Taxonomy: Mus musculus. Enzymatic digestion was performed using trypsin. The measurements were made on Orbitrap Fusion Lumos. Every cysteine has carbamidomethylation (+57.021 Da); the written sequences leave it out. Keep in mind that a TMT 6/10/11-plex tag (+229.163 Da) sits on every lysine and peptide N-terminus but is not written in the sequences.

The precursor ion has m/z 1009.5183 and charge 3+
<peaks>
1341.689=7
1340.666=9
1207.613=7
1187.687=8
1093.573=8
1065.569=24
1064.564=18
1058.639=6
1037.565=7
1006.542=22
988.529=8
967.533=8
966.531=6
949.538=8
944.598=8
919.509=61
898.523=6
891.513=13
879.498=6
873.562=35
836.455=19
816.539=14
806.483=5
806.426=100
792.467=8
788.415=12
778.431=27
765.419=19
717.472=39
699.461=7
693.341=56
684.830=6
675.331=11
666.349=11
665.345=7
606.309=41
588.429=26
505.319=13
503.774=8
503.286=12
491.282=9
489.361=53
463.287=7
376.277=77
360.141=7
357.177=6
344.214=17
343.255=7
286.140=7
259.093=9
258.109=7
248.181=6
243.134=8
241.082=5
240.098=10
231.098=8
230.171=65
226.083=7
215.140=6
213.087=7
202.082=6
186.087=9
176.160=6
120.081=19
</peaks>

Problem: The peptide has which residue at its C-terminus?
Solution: Lysine (K)

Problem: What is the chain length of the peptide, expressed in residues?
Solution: 23 residues.

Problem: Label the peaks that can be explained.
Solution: y1 = 376.277, y2 = 489.361, y3 = 588.429, y4 = 717.472, y5 = 816.539, y6 = 873.562, y7 = 944.598, y8 = 1058.639, y9 = 1187.687, b1 = 344.214, b2 = 491.282, b3 = 606.309, b4 = 693.341, b5 = 806.426, b6 = 919.509, b7 = 1006.542, b8 = 1093.573, b9 = 1207.613, y4-H2O = 699.461, b4-H2O = 675.331, b5-H2O = 788.415, b7-H2O = 988.529, a2 = 463.287, a4 = 665.345, a5 = 778.431, a6 = 891.513, int NA = 186.087, int SN = 202.082, int TE-H2O = 213.087, int EL-CO = 215.140, int TE = 231.098, int EE-H2O = 241.082, int EL = 243.134, int EE = 259.093, int GVE = 286.140, int LEN = 357.177, int TEE = 360.141, imm. F = 120.081, cleaved tag = 230.171

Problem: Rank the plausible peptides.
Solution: NFDSLISSNCTEELENAGVEVLK
Estimated confidence: 99%
Likely co-fragmented peptide: LCYVALDFEQEM(+15.99)ATAASSSSLEK, 3+, precursor 1008.84. Ions: b2 = 503.286, y2 = 505.319, b3 = 666.349, b4 = 765.419, y5 = 792.467, b5 = 836.455, y6 = 879.498, b6 = 949.538, y7 = 966.531, y8 = 1037.565, b7 = 1064.564